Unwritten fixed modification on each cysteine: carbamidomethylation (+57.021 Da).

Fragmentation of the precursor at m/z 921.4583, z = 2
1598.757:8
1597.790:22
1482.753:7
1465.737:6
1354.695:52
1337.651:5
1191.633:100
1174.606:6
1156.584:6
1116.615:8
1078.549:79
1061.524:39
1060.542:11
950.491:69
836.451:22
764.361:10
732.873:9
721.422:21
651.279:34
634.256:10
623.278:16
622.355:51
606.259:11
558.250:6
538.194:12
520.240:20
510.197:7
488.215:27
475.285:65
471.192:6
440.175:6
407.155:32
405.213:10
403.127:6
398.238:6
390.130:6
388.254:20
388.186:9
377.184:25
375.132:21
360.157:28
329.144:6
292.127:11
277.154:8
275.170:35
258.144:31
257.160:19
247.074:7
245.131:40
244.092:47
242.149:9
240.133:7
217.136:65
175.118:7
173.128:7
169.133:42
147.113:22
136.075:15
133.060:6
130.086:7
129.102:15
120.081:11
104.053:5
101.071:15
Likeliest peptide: LMDQYLQNDVFSIQK
Confidence: 0.99
Alternatives: none in contention
Modified residues: none; Explained intensity: 86%; Observed mass: 1840.902 Da; Order not shown by the fragments: L1-M2
Fragment assignments: y10 = 1191.633; y9 = 1078.549; y8 = 950.491; a2 = 217.136; y4 = 475.285; y11 = 1354.695; y5 = 622.355; int DQ = 244.092; b2 = 245.131; y9-NH3 = 1061.524; y2 = 275.170; b5 = 651.279; int DQY = 407.155; y2-NH3 = 258.144; b3 = 360.157; b4 = 488.215; y7 = 836.451; y1 = 147.113; y13 = 1597.790; y6 = 721.422; int MDQ = 375.132; y3 = 388.254; int DQYL = 520.240; y2-H2O = 257.160; y1-H2O = 129.102; imm(Q) = 101.071; imm(Y) = 136.075; int MDQY = 538.194; imm(F) = 120.081; y9-H2O = 1060.542; int QY = 292.127; int QYL = 405.213; b5-NH3 = 634.256; b6 = 764.361; int LQ = 242.149; y12-H2O++ = 732.873; int YL = 277.154; y1-NH3 = 130.086; y12 = 1482.753; int MD = 247.074; y10-NH3 = 1174.606; y12-NH3 = 1465.737; int NDV = 329.144; b4-NH3 = 471.192; imm(M) = 104.053

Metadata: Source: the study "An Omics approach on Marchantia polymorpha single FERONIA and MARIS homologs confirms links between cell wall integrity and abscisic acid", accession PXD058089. The sample under study is from Marchantia polymorpha. Digestion was done with trypsin. Fragment spectra were generated by HCD and measured on Q Exactive Plus.